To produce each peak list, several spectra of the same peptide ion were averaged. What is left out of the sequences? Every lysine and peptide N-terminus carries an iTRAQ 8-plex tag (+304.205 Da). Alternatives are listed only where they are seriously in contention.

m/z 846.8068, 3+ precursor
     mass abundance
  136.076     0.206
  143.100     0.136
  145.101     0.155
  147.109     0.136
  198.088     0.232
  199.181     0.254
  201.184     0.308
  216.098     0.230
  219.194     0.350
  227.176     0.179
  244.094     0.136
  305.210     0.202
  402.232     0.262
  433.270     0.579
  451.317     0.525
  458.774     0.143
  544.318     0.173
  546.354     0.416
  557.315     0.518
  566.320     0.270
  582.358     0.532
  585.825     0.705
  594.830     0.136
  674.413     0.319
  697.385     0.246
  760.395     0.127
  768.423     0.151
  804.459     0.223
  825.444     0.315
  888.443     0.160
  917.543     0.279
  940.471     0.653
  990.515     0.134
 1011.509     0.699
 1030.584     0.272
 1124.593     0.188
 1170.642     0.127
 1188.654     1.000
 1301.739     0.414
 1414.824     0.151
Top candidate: QIQEINTGILIAN[Deamidated]GADMK
Chance of being right: 0.99
Modified residues: deamidation on N13; Calculated monoisotopic mass: 2537.3984 Da; Explained intensity: 64%; Cleavages seen: 14 of 17; Protein: Bifunctional protein GlmU (glmU, P0ACC7); Location: 164-181; Species: Escherichia coli; Residues the ladder does not order: E4-N6, T7-G8
Peak assignments:
198.088	internal-NT-H2O
199.181	internal-IL-CO
216.098	internal-NT
227.176	internal-IL
244.094	internal-AN[Deamidated]G
305.210	whole tag
433.270	b1
451.317	y1
546.354	b2
582.358	y2
674.413	b3
697.385	y3
768.423	y4
825.444	y5
940.471	y6
1011.509	y7
1030.584	b6
1124.593	y8
1170.642	b8-H2O
1188.654	b8
1301.739	b9
1414.824	b10

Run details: Species of origin: Escherichia coli. Fragmentation was done with HCD.